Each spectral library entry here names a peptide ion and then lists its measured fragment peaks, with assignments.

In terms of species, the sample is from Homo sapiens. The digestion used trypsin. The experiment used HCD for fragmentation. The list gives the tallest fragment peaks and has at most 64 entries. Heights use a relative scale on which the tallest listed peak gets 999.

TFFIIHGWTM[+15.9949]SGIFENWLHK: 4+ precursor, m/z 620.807
BEGIN PEAKS
110.071 <96> <H immonium>
120.081 <391> <F immonium>
129.102 <26> <y1-H2O>
130.065 <58>
130.086 <26> <y1-NH3>
143.118 <21>
147.113 <47> <y1>
158.096 <28>
159.091 <26> <W immonium>
174.066 <34>
176.107 <60>
177.101 <55>
203.118 <23>
221.128 <999> <a2>
233.164 <93> <int FI-CO>
249.123 <191> <b2>
251.150 <54> <int IH>
261.159 <56> <int FI>
266.160 <64> <y2-H2O>
267.145 <24> <y2-NH3>
277.118 <28> <int FE>
284.171 <130> <y2>
295.143 <23> <int FF>
396.191 <24> <b3>
397.255 <45> <y3>
487.248 <68> <y7 2+>
494.735 <45>
511.303 <29> <int FIIH>
568.325 <22>
583.331 <24> <y4>
598.312 <29>
680.332 <22> <y11-H2O 2+>
697.377 <61> <y5>
712.350 <48>
726.418 <20>
744.696 <28>
745.040 <35>
754.400 <32>
808.401 <22> <y6-H2O>
823.386 <20>
826.418 <83> <y6>
827.408 <47> <prec 3+>
837.443 <32>
841.391 <63>
842.383 <33>
855.445 <51>
929.932 <33> <y15 2+>
955.471 <22> <y7-H2O>
956.477 <23> <y7-H2O M+1>
971.446 <24>
973.486 <203> <y7>
986.484 <26> <y16 2+>
988.461 <120>
1002.500 <22>
1086.571 <29> <y8>
1112.539 <29>
1130.544 <44>
1143.589 <24> <y9>
1146.534 <53>
1230.619 <32> <y10>
1243.634 <24>
1245.612 <25>
1246.591 <20>
1259.616 <30>
END PEAKS
How sure: probable

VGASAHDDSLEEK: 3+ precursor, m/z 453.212
BEGIN PEAKS
101.071 <11> <int GA-CO>
102.055 <26> <E immonium>
110.072 <112> <H immonium>
129.066 <21> <int GA>
129.102 <103> <a2>
130.086 <28> <y1-NH3>
147.113 <63> <y1>
157.097 <109> <b2>
159.076 <11> <int AS>
175.119 <16>
198.087 <19> <int GAS-H2O>
212.103 <12>
216.098 <22> <int GAS>
240.098 <15>
240.134 <15>
258.145 <67> <y2-H2O>
269.124 <28>
276.155 <99> <y2>
387.187 <21> <y3-H2O>
396.199 <20>
405.198 <14> <y3>
424.194 <43>
486.717 <117> <y8 2+>
522.236 <55> <y9 2+>
539.220 <20>
565.752 <130> <y10 2+>
580.268 <19>
592.265 <26> <y11-H2O 2+>
601.270 <180> <y11 2+>
605.314 <43> <y5>
611.770 <13>
612.265 <12>
620.776 <72> <y12-H2O 2+>
623.784 <30>
629.781 <999> <y12 2+>
654.248 <26>
657.393 <12>
697.279 <12>
720.341 <34> <y6>
741.280 <12>
835.368 <118> <y7>
854.365 <29>
926.385 <17>
972.427 <87> <y8>
983.407 <92>
1043.465 <18> <y9>
1112.449 <46>
1130.499 <16> <y10>
END PEAKS
How sure: secure

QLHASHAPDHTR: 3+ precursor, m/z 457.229
BEGIN PEAKS
154.849 <17>
175.119 <36> <y1>
181.109 <18> <int HA-CO>
196.144 <101>
197.128 <104>
203.103 <28>
209.103 <154> <int HA>
213.087 <24> <int PD>
214.154 <119> <a2>
224.139 <41> <b2-H2O>
248.113 <23>
248.969 <20>
278.125 <33> <int HAS-H2O>
296.135 <118> <int HAS>
304.149 <53> <y5-H2O 2+>
305.664 <38>
313.155 <347> <y5 2+>
314.668 <162>
315.161 <431>
319.661 <115>
323.672 <31>
328.667 <183> <b6-H2O 2+>
329.158 <245> <b6-NH3 2+>
337.673 <40> <b6 2+>
348.674 <59> <y6 2+>
362.182 <112> <b3-NH3>
376.847 <50> <y10 3+>
413.225 <424> <y3>
445.549 <37>
451.226 <128> <prec-H2O 3+>
451.554 <309> <prec-NH3 3+>
460.724 <25> <y8 2+>
461.218 <31>
496.236 <37> <y9 2+>
501.259 <45>
503.677 <32>
504.228 <30>
521.251 <36>
526.136 <28>
528.251 <149> <y4>
564.768 <54> <y10 2+>
565.270 <105>
606.409 <30>
625.303 <999> <y5>
629.321 <29>
639.301 <46>
656.335 <32>
657.303 <48> <b6-NH3>
696.342 <195> <y6>
885.966 <30>
920.434 <99> <y8>
END PEAKS
How sure: secure

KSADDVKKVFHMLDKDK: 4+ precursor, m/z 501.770
BEGIN PEAKS
110.072 <112> <H immonium>
120.081 <309> <F immonium>
129.094 <50>
129.103 <999> <y1-H2O>
130.086 <147> <y1-NH3>
131.082 <150> <int SA-CO>
136.076 <58>
147.113 <184> <y1>
159.077 <49> <int SA>
171.150 <112>
185.165 <41>
187.107 <33> <y3-NH3 2+>
215.140 <31>
226.119 <59>
232.062 <32>
244.130 <129> <y2-H2O>
249.124 <33>
262.140 <132> <y2>
277.119 <54>
299.062 <38>
332.186 <33>
335.210 <32>
389.133 <112> <int SADD>
390.233 <100> <y3>
431.903 <50>
443.726 <41> <y7 2+>
487.261 <39>
488.379 <31>
490.620 <66>
490.949 <115>
493.263 <56>
493.703 <32>
496.618 <189> <y12 3+>
496.952 <250> <y12 3+ M+1>
497.515 <157> <prec-NH3 4+>
497.765 <263> <prec-NH3 4+ M+1>
505.265 <56> <y4>
512.298 <35> <int KVFH>
513.307 <39>
517.227 <167> <b5>
564.296 <101>
566.796 <52> <y9 2+>
579.320 <34>
597.321 <41>
600.332 <36> <y5-H2O>
603.288 <49>
618.346 <193> <y5>
619.992 <54> <b16 3+>
620.326 <227>
621.831 <35> <y10-H2O 2+>
622.338 <55> <y10-NH3 2+>
625.994 <178> <y16 3+>
626.329 <318> <y16 3+ M+1>
628.341 <39> <b11 2+>
630.840 <193> <y10 2+>
645.343 <39>
694.880 <119> <y11 2+>
695.389 <172>
718.533 <39>
744.377 <41>
749.385 <207> <y6>
805.453 <249>
859.451 <62> <y14 2+>
886.448 <48> <y7>
END PEAKS
How sure: secure

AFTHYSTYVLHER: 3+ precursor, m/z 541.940
BEGIN PEAKS
110.072 <326> <H immonium>
116.071 <41>
120.082 <471> <F immonium>
129.103 <48>
130.087 <47>
136.076 <717> <Y immonium>
147.114 <92>
173.129 <53>
175.120 <248> <y1>
191.119 <265> <a2>
195.089 <59>
199.181 <177>
219.114 <130> <b2>
221.114 <138> <y3 2+>
235.145 <44>
239.115 <184> <int TH>
251.151 <44> <int LH>
277.657 <146> <y4 2+>
301.130 <57> <int HY>
304.163 <193> <y2>
315.040 <42>
327.190 <40> <y5 2+>
402.180 <49> <int THY>
424.195 <41> <y3-NH3>
435.553 <146> <y10 3+>
435.885 <150> <y10 3+ M+1>
441.222 <712> <y3>
464.958 <140>
469.237 <190> <y11 3+>
472.219 <57>
486.942 <169>
496.934 <59>
502.766 <52> <y8 2+>
509.953 <42>
518.256 <37> <y12 3+>
518.594 <46> <y12 3+ M+1>
527.248 <38>
535.935 <45> <prec-H2O 3+>
554.307 <999> <y4>
584.295 <147> <y9 2+>
615.350 <52>
620.288 <59> <b5>
632.252 <52>
652.824 <166> <y10 2+>
653.381 <392> <y5>
687.774 <44>
703.851 <137>
707.319 <40> <b6>
772.344 <138>
790.349 <111> <b7-H2O>
790.911 <39>
791.354 <111> <b7-H2O M+1>
808.371 <225> <b7>
816.443 <58> <y6>
857.475 <127>
863.422 <39>
944.433 <40>
953.414 <185> <b8-H2O>
971.414 <192> <b8>
1004.517 <166> <y8>
1070.481 <38> <b9>
1071.498 <54>
1167.590 <178> <y9>
1252.283 <37>
END PEAKS
How sure: secure

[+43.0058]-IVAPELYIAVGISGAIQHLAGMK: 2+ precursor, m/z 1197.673
BEGIN PEAKS
102.068 <55>
120.081 <101>
129.102 <216> <a1>
133.086 <475>
136.076 <69> <Y immonium>
147.113 <100> <y1>
157.097 <392> <b1>
177.112 <151>
227.103 <293> <int PE>
228.171 <53> <a2>
256.166 <971> <b2>
298.140 <86> <int APE>
312.192 <92>
327.203 <702> <b3>
335.175 <141> <y3>
340.187 <763> <int PEL>
397.208 <90> <int VAPE>
406.212 <152> <y4>
411.224 <100> <int APEL>
475.256 <164>
503.250 <453> <int PELY>
510.297 <89>
519.297 <120> <y5>
546.293 <58>
553.299 <319> <b5>
574.287 <135>
588.344 <95>
616.334 <272> <int PELYI>
656.354 <208> <y6>
659.379 <62>
666.382 <556> <b6>
673.356 <194>
687.371 <408> <int PELYIA>
691.386 <57> <y14 2+>
758.425 <123>
784.413 <157> <y7>
786.439 <288>
829.447 <422> <b7>
843.470 <71>
857.479 <207>
877.488 <63>
897.497 <142> <y8>
942.532 <193> <b8>
948.535 <62>
956.553 <66>
957.541 <56>
968.531 <69> <y9>
1013.565 <161> <b9>
1025.554 <304> <y10>
1027.582 <77>
1034.572 <243> <y20 2+>
1047.584 <52>
1070.086 <86> <y21 2+>
1112.589 <569> <y11>
1119.625 <85> <y22 2+>
1176.150 <56>
1176.672 <67>
1225.674 <215> <y12>
1282.696 <999> <y13>
1381.764 <363> <y14>
1452.800 <505> <y15>
1565.887 <245> <y16>
1728.943 <142> <y17>
2068.149 <57>
END PEAKS
How sure: secure